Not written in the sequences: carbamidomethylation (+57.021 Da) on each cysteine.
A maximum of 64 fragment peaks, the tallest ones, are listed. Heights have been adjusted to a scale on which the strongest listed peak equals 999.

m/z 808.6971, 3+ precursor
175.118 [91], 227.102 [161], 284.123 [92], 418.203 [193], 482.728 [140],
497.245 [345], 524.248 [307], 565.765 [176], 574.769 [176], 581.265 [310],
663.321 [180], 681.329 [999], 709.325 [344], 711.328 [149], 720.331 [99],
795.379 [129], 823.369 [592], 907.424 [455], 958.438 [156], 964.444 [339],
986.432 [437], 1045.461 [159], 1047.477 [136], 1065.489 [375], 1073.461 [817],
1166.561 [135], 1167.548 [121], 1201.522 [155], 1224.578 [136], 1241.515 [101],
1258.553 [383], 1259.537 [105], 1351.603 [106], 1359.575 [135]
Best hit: RPGGEPSPEGTTGQSYNQYS[Formyl]QR
Posterior probability: 85%
PTMs: formylation on S20 | Formula: C100H150N32O39 | Theoretical neutral mass: 2423.0738 Da | Matched intensity: 84% | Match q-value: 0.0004 | Protein's organism: Homo sapiens | Measured neutral mass: 2423.069 Da | Residues the ladder does not order: R1-E5, P6-S7, P8-E9, S20-Q21
Identified fragments:
  175.12 y1
  227.10 int(EP)
  284.12 int(GEP)
  418.20 y3
  482.73 b10²⁺
  497.25 b5
  524.25 b11-H2O²⁺
  574.77 b12-H2O²⁺
  581.27 y4
  663.32 b7-H2O
  681.33 b7
  709.33 y5
  823.37 y6
  907.42 b9
  964.44 b10
  986.43 y7
  1047.48 b11-H2O
  1065.49 b11
  1073.46 y8
  1201.52 y9
  1241.52 y10-NH3
  1258.55 y10
  1351.60 b14
  1359.58 y11

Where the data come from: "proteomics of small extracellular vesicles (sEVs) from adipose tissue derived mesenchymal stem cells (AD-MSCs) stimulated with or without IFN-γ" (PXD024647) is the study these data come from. The sample under study is from Homo sapiens. Sample details: strain: adipose tissue-derived mesenchymal stem cells (passage 4); material: small extracellular vesicles from culture supernatant; treatment: interferon gamma pre-conditioning; medium: serum-free advanced DMEM with GlutaMAX; time: 48 h conditioning; extract: ultracentrifugation-enriched small extracellular vesicles, tryptic digest. Digest: trypsin. Mass spectrometer used: Q Exactive HF.